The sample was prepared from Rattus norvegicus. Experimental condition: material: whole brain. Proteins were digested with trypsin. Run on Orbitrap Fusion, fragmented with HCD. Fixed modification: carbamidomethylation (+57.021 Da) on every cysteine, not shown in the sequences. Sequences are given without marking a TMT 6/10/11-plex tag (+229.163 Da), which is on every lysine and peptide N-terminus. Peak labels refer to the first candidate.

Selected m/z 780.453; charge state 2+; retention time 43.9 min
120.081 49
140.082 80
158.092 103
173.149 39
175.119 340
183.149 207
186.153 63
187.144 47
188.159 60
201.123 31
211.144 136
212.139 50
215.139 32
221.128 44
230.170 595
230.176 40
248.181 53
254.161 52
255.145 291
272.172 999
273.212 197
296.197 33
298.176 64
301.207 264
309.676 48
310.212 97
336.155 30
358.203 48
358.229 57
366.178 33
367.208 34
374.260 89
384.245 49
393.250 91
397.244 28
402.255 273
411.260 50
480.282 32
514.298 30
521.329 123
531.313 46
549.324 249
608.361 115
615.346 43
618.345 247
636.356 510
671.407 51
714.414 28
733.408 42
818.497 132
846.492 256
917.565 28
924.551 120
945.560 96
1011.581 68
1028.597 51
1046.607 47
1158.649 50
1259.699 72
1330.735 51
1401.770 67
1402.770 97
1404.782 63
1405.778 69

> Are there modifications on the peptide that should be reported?
No, none to report.

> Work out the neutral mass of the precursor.
1558.891 Da, i.e. (m/z − 1.00728) × 2.

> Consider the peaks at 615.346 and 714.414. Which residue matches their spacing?
Gap 99.068: valine (V), residue mass 99.068.

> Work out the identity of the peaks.
mz,ion
175.119,y1 +R
272.172,y2 +P
514.298,y4 +LE
615.346,y5 +T
714.414,y6 +V
924.551,y8 +PI
1011.581,y9 +S
1158.649,y10 +F
1259.699,y11 +T
301.207,b1 +A
402.255,b2 +T
549.324,b3 +F
636.356,b4 +S
733.408,b5 +P
846.492,b6 +I
945.560,b7 +V
1046.607,b8 +T
158.092,y1-NH3
254.161,y2-H2O
255.145,y2-NH3
384.245,b2-H2O
531.313,b3-H2O
618.345,b4-H2O
1028.597,b8-H2O
273.212,a1
374.260,a2
521.329,a3
608.361,a4
818.497,a6
917.565,a7
183.149,internal PI-CO
187.144,internal TL-CO
201.123,internal VT
211.144,internal PI
215.139,internal TL
298.176,internal SPI
310.212,internal PIV
336.155,internal TFS
397.244,internal SPIV
411.260,internal PIVT
120.081,imm F
230.170,intact tag

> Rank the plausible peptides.
ATFSPIVTLEPR (99%)

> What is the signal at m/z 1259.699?
The identity of the m/z 1259.699 peak is y11: the last 11 residues (TFSPIVTLEPR), charge 1+.

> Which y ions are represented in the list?
y1, y2, y4, y5, y6, y8, y9, y10 and y11.